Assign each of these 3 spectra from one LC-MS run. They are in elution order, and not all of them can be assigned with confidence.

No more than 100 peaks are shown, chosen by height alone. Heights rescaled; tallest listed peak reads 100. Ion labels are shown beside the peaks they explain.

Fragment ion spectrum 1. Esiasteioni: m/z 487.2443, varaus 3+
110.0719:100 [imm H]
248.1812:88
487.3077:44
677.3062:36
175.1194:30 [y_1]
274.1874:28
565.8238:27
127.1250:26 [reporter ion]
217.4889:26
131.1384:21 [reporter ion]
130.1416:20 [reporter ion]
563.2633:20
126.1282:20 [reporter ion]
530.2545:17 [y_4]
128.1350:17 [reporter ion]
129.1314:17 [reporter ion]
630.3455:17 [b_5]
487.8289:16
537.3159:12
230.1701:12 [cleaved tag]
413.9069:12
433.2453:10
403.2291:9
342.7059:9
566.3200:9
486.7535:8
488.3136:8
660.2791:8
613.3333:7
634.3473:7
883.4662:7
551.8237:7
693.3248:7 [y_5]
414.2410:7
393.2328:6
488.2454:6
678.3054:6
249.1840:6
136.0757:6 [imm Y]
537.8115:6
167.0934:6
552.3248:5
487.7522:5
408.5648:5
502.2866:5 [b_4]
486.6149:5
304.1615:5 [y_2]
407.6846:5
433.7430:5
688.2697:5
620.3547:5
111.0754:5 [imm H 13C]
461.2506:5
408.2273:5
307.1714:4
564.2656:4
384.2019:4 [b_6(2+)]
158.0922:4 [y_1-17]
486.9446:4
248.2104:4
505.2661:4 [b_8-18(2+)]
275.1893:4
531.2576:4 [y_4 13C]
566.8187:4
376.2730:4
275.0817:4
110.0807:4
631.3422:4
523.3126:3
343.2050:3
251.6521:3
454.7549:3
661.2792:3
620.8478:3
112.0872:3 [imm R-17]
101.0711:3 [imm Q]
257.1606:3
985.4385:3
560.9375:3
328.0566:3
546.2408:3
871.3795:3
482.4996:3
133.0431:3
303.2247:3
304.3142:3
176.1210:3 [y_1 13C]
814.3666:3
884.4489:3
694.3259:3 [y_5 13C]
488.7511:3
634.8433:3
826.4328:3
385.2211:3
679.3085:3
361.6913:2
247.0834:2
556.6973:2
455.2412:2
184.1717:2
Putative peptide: (tmt)-GSGAQHYPEER, 65%
Measured neutral mass: 1458.711 Da

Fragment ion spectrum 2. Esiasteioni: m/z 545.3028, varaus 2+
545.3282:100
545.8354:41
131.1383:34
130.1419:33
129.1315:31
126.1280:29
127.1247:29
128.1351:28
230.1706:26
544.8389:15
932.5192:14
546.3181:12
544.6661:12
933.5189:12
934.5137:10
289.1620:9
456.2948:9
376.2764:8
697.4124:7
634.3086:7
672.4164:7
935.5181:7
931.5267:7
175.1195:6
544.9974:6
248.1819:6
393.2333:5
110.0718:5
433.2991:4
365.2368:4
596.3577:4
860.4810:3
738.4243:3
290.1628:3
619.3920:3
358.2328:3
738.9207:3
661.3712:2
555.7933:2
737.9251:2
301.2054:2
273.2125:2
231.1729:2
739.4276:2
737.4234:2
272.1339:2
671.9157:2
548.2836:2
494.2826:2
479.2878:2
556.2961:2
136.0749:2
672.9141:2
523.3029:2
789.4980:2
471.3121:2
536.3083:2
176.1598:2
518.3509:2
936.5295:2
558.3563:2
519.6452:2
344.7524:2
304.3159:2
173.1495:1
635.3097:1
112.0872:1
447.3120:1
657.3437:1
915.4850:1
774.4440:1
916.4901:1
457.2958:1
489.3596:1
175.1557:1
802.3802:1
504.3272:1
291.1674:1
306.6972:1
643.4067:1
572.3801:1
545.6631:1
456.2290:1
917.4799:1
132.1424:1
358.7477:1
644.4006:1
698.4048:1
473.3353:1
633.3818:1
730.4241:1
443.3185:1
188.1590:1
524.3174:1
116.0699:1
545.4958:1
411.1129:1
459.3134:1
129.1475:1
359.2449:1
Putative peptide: not identified
Measured neutral mass: 1088.591 Da

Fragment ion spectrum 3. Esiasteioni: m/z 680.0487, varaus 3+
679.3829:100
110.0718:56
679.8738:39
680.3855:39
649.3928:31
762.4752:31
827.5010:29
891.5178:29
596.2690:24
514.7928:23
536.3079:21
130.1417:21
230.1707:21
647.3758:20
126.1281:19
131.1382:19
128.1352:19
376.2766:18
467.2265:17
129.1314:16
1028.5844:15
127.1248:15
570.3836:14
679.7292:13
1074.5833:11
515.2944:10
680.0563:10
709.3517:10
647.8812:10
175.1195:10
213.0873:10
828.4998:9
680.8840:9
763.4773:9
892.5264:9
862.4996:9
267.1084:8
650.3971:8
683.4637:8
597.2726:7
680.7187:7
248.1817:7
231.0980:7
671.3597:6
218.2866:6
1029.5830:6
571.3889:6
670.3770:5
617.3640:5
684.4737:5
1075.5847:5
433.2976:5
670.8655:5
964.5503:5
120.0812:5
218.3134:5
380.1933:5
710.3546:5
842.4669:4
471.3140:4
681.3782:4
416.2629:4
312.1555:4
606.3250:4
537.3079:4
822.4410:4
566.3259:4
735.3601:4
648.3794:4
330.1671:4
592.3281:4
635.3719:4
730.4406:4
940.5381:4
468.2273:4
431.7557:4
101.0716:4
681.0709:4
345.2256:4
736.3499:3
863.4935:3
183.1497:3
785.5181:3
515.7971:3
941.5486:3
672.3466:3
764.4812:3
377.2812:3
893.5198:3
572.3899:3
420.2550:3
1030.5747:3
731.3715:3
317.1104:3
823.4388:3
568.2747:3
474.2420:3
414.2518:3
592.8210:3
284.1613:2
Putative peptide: no reliable match
Measured neutral mass: 2037.124 Da

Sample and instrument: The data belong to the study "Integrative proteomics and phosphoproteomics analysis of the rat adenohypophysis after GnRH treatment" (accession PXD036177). Source species: Rattus norvegicus. Sample details: material: adenohypophysis; multiplexed conditions: negative control and GnRH (gonadorelin) treated. Digest: trypsin. Mass spectrometer: Q Exactive HF. Fragmentation method: HCD.